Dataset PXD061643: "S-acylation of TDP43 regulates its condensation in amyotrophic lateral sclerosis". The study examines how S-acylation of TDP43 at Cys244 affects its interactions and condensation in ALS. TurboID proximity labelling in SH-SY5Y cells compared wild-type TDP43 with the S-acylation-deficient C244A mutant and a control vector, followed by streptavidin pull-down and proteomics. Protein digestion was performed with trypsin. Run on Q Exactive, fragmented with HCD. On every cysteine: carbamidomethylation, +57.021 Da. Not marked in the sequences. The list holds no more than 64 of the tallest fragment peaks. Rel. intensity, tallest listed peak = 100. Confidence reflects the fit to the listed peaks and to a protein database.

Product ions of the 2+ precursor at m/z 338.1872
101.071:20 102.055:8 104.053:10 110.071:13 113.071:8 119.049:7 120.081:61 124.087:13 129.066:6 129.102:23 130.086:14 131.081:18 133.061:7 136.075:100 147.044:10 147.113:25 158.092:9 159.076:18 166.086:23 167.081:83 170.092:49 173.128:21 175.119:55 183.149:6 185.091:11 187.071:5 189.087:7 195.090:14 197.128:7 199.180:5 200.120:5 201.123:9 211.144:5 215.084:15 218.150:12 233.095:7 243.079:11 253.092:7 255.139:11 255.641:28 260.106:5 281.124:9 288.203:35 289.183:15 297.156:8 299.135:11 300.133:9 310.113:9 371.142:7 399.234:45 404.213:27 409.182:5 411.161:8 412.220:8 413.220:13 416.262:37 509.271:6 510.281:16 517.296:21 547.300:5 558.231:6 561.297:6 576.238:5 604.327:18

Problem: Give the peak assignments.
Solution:
  147.113 y(1)
  218.150 y(2)
  289.183 y(3)
  404.213 y(4)
  517.296 y(5)
  604.327 y(6)
  159.076 b(2)
  129.102 y(1)-H2O
  130.086 y(1)-NH3
  201.123 y(2)-NH3
  131.081 a(2)

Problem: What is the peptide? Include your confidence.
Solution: ASIDAAK, 0.99

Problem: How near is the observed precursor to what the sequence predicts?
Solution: Theory gives m/z 338.1872; the error is then -0.1 ppm.

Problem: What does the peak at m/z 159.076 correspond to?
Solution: mz=159.076; ion=b(2); description=the first 2 residues (AS), charge 1+